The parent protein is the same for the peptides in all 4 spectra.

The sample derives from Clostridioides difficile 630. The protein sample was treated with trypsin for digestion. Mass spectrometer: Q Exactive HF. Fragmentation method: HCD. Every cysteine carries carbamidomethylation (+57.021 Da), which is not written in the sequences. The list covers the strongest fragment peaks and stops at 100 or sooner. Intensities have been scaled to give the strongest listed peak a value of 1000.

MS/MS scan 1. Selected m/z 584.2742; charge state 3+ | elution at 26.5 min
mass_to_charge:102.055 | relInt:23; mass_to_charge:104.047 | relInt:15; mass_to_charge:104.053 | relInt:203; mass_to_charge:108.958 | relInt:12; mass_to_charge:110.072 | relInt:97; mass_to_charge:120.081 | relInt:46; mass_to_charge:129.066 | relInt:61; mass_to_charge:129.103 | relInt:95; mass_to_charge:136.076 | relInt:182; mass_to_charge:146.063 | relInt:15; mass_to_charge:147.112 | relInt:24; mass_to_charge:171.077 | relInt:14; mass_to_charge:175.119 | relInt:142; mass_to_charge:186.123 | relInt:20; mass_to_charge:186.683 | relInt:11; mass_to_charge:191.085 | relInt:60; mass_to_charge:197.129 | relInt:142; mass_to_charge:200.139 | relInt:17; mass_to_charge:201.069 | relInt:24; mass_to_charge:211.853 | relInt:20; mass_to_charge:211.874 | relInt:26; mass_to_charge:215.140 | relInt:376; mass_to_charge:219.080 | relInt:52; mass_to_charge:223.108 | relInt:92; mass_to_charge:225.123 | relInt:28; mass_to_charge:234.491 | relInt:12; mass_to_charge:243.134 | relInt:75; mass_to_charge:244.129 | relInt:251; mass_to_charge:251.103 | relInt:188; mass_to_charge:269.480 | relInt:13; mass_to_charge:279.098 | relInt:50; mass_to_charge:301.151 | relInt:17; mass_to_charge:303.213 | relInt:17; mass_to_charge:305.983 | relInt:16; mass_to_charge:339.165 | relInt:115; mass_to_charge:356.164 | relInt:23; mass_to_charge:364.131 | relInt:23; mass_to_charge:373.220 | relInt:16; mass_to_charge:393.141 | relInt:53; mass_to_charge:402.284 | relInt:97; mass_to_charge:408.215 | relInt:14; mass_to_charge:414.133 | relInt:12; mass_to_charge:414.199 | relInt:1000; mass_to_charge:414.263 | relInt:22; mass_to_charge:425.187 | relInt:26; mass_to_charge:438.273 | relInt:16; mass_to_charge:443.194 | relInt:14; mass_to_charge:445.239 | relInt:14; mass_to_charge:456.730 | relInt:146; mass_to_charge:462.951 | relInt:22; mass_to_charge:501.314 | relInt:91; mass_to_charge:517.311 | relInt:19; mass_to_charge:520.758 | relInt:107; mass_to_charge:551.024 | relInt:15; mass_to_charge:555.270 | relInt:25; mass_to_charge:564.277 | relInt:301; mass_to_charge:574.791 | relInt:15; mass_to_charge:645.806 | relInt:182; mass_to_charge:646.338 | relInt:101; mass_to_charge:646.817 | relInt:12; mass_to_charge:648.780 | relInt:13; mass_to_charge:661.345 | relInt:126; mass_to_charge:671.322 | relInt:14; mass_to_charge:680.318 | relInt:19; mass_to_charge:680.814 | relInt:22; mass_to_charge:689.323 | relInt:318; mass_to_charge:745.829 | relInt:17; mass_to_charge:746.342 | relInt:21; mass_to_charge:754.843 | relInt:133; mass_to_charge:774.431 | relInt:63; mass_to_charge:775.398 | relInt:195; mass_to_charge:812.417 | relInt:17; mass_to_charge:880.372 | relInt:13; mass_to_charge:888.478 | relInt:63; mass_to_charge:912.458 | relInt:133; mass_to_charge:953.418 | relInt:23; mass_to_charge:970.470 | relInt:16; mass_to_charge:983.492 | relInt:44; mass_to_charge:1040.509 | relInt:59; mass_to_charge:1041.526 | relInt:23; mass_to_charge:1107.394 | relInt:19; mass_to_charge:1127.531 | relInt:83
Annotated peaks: y1 +R 175.119 | y2 +K 303.213 | y3 +V 402.284 | y4 +D 517.311 | y6 +EE 775.398 | y7 +H 912.458 | y7++ 456.730 | y8 +A 983.492 | y9 +G 1040.509 | y9++ 520.758 | y10 +S 1127.531 | y10++ 564.277 | y11++ +Y 645.806 | y12++ +S 689.323 | y13++ +M 754.843 | b2 +EI 243.134 | y10-H2O++ 555.270 | y12-H2O++ 680.318 | y12-NH3++ 680.814 | y13-H2O++ 745.829 | y13-NH3++ 746.342 | b2-H2O 225.123 | b3-H2O 356.164 | b4-H2O 443.194 | a1 102.055 | a2 215.140 | internal GA 129.066 | internal MS-CO 191.085 | internal MS-H2O 201.069 | internal MS 219.080 | internal SY-CO 223.108 | internal SY 251.103 | immonium M 104.053 | immonium H 110.072 | immonium Y 136.076
Match: EIMSYSGAHEEDVKR (prob. 0.99)

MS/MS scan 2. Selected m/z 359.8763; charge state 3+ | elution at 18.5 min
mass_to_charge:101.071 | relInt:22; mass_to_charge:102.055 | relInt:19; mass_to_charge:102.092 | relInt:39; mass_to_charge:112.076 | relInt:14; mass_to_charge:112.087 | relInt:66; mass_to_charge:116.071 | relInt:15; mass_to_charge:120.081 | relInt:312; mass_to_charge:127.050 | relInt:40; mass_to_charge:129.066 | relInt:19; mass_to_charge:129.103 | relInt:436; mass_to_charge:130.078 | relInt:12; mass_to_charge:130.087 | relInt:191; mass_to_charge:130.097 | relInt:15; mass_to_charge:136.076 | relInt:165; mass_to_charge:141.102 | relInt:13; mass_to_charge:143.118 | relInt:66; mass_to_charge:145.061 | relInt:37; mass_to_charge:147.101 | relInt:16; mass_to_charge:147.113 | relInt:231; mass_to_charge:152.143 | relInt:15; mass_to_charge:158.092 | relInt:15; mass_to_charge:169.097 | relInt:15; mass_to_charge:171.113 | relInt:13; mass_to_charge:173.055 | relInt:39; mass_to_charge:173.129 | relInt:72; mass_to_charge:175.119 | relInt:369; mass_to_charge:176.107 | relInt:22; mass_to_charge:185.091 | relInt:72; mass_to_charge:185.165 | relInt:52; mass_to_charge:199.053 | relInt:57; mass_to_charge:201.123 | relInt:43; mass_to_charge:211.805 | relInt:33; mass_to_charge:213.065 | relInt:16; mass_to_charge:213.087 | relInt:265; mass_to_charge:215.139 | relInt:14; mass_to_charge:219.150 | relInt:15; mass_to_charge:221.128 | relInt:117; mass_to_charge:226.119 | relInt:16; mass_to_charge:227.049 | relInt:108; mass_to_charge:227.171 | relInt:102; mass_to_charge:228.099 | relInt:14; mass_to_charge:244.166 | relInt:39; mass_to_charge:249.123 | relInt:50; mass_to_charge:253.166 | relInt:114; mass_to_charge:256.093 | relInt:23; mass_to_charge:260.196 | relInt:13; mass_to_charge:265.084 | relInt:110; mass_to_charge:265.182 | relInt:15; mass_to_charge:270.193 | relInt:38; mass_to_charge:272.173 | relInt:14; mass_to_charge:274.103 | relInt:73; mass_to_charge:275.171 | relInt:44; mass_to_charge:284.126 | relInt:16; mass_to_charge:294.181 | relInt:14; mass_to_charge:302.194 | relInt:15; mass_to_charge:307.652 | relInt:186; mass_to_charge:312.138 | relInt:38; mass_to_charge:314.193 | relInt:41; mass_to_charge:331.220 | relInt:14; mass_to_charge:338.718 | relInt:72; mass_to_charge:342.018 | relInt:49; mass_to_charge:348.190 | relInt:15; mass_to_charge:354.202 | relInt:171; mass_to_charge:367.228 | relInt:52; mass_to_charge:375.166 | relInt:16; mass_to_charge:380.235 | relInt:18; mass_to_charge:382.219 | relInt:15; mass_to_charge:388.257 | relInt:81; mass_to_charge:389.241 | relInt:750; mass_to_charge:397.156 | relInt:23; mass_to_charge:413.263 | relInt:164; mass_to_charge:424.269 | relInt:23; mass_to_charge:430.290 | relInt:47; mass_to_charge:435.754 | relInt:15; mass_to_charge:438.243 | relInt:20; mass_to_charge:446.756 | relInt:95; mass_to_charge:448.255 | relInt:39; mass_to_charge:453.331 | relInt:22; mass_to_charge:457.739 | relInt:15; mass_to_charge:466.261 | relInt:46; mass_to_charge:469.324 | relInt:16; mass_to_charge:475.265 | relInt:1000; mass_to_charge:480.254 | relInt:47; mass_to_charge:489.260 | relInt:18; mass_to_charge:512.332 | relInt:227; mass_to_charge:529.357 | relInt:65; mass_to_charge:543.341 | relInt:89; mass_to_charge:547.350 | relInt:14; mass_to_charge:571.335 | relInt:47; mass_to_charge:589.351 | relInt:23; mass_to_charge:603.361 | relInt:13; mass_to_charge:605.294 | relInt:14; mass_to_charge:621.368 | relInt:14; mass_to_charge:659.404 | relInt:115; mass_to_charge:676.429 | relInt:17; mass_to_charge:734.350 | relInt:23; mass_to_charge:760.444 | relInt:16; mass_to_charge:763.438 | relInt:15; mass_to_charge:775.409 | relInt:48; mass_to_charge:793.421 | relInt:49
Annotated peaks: y1 +R 175.119 | y2 +R 331.220 | y3 +V 430.290 | y4 +V 529.357 | y4++ 265.182 | y5 +F 676.429 | y5++ 338.718 | y6++ +T 389.241 | y7++ +D 446.756 | y8++ +G 475.265 | y1-NH3 158.092 | y2-NH3 314.193 | y3-NH3 413.263 | y4-NH3 512.332 | y5-NH3 659.404 | y6-NH3 760.444 | y6-H2O++ 380.235 | y7-NH3++ 438.243 | y8-H2O++ 466.261 | b2-NH3 169.097 | b3-NH3 284.126 | p-NH3+++ 354.202 | internal GD-CO 145.061 | internal GD 173.055 | internal TF-CO 221.128 | internal TF 249.123 | internal GDT-H2O 256.093 | internal GDT 274.103 | internal TFV 348.190 | immonium R-NH3 112.087 | immonium F 120.081
Match: KGDTFVVRR (prob. 0.99)

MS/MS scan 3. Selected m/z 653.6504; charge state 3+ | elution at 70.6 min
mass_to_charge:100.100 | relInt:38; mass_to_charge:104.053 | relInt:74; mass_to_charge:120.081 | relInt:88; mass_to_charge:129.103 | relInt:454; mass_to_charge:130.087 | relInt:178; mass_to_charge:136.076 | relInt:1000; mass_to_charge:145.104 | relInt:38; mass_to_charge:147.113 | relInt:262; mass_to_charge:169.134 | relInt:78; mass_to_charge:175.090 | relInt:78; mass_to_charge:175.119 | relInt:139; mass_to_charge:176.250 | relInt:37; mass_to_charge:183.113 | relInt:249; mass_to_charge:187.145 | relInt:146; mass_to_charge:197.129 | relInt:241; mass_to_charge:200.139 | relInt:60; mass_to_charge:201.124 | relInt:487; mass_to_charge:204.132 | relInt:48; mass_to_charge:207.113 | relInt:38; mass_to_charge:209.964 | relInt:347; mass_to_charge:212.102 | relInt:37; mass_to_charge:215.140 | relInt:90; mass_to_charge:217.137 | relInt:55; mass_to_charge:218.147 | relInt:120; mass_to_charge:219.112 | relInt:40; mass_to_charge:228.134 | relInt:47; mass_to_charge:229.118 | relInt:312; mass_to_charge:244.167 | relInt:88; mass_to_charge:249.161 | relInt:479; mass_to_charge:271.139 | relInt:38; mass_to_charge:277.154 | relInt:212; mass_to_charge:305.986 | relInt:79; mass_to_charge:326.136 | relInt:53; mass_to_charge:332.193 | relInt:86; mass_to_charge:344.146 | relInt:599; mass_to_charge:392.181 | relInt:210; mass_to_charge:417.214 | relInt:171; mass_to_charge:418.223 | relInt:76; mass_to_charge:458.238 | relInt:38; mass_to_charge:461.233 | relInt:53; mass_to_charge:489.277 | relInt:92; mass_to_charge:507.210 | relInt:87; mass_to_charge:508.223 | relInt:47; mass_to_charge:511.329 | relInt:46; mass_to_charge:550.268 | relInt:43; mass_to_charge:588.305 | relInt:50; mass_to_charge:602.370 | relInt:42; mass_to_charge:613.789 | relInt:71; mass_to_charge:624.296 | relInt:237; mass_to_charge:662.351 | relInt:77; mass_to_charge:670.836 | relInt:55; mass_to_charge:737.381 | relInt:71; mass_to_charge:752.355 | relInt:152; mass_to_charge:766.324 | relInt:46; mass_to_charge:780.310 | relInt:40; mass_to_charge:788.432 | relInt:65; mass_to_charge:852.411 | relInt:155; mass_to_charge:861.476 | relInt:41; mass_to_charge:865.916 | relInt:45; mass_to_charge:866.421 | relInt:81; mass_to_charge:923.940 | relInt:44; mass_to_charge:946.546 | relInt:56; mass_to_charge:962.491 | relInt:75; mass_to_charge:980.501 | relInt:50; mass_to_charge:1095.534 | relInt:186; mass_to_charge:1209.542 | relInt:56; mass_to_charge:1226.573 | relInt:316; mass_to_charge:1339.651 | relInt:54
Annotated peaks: y1 +K 147.113 | y2 +A 218.147 | y3 +N 332.193 | y4 +E 461.233 | y5 +Y 624.296 | y6 +I 737.381 | y7 +D 852.411 | y8 +K 980.501 | y9 +D 1095.534 | y10 +M 1226.573 | y10++ 613.789 | y11 +I 1339.651 | y14++ +DLY 865.916 | b2 +LD 229.118 | b3 +D 344.146 | y1-H2O 129.103 | y1-NH3 130.087 | y2-H2O 200.139 | y8-H2O 962.491 | y10-NH3 1209.542 | b3-H2O 326.136 | a2 201.124 | internal LY-CO 249.161 | internal LY 277.154 | internal DLY 392.181 | internal DDLY 507.210 | immonium M 104.053 | immonium Y 136.076 | y14++ 13C 866.421
Match: LDDLYIMDKDIYENAK (prob. 0.99)

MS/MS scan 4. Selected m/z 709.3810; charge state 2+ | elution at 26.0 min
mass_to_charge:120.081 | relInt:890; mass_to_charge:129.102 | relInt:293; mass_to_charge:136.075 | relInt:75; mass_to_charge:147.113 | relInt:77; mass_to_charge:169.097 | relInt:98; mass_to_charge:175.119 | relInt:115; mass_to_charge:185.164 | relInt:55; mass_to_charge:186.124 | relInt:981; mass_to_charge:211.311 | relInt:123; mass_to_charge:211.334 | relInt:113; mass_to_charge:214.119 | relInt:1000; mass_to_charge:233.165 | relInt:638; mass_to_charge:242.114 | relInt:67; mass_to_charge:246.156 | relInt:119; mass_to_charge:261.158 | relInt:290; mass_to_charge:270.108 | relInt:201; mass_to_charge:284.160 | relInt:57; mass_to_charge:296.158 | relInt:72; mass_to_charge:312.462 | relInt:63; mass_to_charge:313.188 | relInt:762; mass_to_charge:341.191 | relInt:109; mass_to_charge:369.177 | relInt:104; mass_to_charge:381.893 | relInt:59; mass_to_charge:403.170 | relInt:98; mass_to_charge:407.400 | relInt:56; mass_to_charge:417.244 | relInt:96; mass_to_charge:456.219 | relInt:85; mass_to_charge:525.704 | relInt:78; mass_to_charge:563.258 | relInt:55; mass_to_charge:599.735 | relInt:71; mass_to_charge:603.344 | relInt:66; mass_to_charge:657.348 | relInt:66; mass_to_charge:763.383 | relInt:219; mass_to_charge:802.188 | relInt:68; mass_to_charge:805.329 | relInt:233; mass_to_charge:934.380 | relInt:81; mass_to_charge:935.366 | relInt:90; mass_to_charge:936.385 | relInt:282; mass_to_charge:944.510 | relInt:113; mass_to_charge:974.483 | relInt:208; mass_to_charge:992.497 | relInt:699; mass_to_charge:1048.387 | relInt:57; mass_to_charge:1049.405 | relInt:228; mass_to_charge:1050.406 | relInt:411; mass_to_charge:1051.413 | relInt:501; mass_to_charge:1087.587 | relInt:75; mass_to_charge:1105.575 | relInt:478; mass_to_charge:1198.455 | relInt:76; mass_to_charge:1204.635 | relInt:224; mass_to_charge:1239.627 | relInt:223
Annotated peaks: y1 +K 147.113 | y3 +HG 341.191 | y4 +D 456.219 | y7 +GHI 763.383 | y10 +GTA 992.497 | y11 +I 1105.575 | y12 +V 1204.635 | b2 +NV 214.119 | b3 +V 313.188 | y1-H2O 129.102 | y10-H2O 974.483 | b3-NH3 296.158 | a2 186.124
Match: NVVIGTAGHIDHGK (prob. 0.99)

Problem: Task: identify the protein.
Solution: Selenocysteine-specific elongation factor (selB, Q182I0).

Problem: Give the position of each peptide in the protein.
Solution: NVVIGTAGHIDHGK (3-16), KGDTFVVRR (333-341), EIMSYSGAHEEDVKR (400-414), LDDLYIMDKDIYENAK (560-575).

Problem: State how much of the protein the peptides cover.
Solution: 54 of 627 residues, which is 9%.